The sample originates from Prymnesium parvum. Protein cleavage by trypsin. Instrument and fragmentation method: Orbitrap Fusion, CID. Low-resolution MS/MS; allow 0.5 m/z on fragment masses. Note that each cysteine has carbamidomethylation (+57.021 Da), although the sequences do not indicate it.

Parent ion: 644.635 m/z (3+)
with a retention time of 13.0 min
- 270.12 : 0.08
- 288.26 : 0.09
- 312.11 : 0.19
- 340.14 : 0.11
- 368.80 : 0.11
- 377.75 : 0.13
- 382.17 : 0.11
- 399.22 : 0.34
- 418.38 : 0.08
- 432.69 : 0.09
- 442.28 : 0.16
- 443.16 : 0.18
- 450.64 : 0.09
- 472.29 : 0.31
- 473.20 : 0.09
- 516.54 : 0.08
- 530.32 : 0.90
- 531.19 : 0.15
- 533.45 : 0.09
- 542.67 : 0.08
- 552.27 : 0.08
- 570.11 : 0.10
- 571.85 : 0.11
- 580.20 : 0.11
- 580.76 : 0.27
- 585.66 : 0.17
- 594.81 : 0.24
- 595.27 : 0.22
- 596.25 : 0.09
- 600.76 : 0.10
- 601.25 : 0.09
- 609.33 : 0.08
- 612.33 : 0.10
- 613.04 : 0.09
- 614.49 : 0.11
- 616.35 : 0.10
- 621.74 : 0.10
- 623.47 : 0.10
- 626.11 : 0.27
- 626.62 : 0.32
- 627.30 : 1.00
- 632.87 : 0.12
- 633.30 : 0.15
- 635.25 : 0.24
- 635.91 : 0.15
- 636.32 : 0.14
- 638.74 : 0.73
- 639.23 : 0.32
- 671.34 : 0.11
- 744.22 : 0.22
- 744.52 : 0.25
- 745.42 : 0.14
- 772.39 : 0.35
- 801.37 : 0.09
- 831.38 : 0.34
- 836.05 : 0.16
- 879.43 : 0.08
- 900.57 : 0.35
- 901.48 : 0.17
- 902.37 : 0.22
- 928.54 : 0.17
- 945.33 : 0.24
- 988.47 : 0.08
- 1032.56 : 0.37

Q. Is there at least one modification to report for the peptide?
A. No, nothing to report.

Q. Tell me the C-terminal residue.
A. Arginine, written R.

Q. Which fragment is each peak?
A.
  399.22 y3 +HSR
  530.32 y4 +M
  744.22 y6 +VD
  831.38 y7 +S
  945.33 y8 +N
  1032.56 y9 +S
  580.76 y10(2+) +Q
  902.37 y17(2+)
  442.28 b5
  671.34 b7 +QT
  772.39 b8 +T
  900.57 b9 +Q
  594.81 b12(2+) +SNS
  836.05 b16(2+)
  879.43 b17(2+) +S
  638.74 p-H2O(3+)
  531.19 y4 iso1
  901.48 b9 iso1

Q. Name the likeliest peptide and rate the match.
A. KGGAQQTTQSNSVDMHSR
Reliability: very high

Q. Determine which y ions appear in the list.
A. y3, y4, y6, y7, y8, y9, y10 and y17.

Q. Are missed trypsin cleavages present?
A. No cut occurred after K1, so the count is 1.

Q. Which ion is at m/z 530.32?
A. m/z 530.32 is due to y4, that is, the last 4 residues (MHSR), charge 1+.